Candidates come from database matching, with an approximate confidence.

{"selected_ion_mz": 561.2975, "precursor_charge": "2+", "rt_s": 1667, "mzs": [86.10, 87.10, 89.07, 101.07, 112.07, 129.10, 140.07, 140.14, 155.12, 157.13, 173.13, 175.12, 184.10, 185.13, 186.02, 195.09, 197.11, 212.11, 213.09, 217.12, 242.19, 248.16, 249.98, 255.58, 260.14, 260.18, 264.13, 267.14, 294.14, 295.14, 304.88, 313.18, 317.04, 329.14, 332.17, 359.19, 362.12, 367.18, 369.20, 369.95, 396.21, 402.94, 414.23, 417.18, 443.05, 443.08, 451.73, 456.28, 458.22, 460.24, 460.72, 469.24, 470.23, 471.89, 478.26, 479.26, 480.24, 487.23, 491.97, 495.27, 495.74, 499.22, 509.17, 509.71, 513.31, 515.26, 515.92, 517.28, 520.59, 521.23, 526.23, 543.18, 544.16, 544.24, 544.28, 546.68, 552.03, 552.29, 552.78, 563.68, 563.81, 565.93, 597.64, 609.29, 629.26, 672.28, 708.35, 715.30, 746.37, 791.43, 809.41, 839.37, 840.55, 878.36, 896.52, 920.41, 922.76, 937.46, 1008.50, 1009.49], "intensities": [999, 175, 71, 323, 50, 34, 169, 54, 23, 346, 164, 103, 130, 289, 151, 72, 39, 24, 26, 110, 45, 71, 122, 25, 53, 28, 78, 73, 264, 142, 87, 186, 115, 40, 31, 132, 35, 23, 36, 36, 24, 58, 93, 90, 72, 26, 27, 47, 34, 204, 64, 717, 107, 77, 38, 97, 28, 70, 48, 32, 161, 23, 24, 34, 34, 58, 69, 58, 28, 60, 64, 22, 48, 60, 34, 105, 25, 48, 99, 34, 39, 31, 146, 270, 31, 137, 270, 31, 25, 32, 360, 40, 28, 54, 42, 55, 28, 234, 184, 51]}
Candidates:
1. IAQTVMTETK, 99%
PTMs: none
Monoisotopic mass: 1120.5798 Da
Precursor error: +0.6 ppm
Matched intensity: 51%
Cleavages seen: 7 of 9
Protein match: 1,4-dihydroxy-2-naphthoate octaprenyltransferase (menA, I3R4S4)
Protein positions: 273-282
Organism: Haloferax mediterranei
Measured neutral mass: 1120.580 Da
Stretches of unproven order: T7-E8, T9-K10
Peak annotations:
86.10,immonium L/I
101.07,immonium Q
129.10,y1-H2O
157.13,a2
185.13,b2
248.16,y2
313.18,b3
359.19,y3-H2O
414.23,b4
460.24,y4-H2O
460.72,y8-NH3++
469.24,y8++
478.26,y4
495.74,y9-H2O++
513.31,b5
552.29,parent-H2O++
552.78,parent-NH3++
609.29,y5
708.35,y6
809.41,y7
937.46,y8
1008.50,y9

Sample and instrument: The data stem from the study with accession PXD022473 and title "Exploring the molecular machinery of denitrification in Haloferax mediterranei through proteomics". Sample organism: Haloferax mediterranei ATCC 33500. Recorded for this sample: strain: R-4 (ATCC 33500); material: membrane fraction (detergent micelles); genotype: wild type; treatment: anaerobic with 50 mM nitrate (denitrifying); time: 6 days anaerobic incubation; medium: 20% salt water with 0.5% yeast extract; extract: Triton X-100 solubilised membrane proteins; method: reversed-phase peptide LC, positive ESI QTOF, Auto MS/MS. The peptides result from digestion with trypsin. Tandem mass spectra were obtained by CID.